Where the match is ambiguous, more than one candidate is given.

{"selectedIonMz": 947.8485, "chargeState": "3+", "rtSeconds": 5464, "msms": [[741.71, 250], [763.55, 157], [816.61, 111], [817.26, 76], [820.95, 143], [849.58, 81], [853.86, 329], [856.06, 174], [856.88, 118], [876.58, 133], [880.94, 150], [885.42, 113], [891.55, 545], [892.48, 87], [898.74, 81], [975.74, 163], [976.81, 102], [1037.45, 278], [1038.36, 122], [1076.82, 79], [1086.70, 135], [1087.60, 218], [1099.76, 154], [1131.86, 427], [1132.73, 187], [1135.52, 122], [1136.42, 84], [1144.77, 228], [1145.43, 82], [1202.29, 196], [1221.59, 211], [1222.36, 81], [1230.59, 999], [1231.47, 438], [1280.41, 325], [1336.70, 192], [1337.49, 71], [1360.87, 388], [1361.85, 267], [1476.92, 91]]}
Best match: AVLVGDDVTVLKRN[Deamidated]GGDGVVLGTGSVSGAK
Assignment confidence: 0.80
Lower-ranked matches: n/a
Explained peaks: 1230.59 y26^2+ | 891.55 y28^3+ | 1131.86 y13 | 1360.87 y16 | 853.86 y27^3+ | 1037.45 y22^2+ | 1361.85 y16 M+1 | 741.71 b14^2+ | 1336.70 y28^2+ | 1132.73 y13 M+1 | 856.06 b17^2+ | 975.74 y11 | 763.55 y9 | 880.94 y19^2+ | 1086.70 y23^2+ | 876.58 y10 | 816.61 y18^2+ | 976.81 y11 M+1

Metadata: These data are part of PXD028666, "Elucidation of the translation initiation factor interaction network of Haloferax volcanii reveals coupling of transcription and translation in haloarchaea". This one is from Haloferax volcanii. Conditions of this sample: material: cytoplasmic extract, nickel affinity eluate; extract: His6-tag co-affinity isolation, tryptic digest. The enzyme used for digestion was trypsin. Instrument: LTQ Orbitrap Velos; fragmentation: CID. The fragment scans are low resolution (about ±0.5 m/z).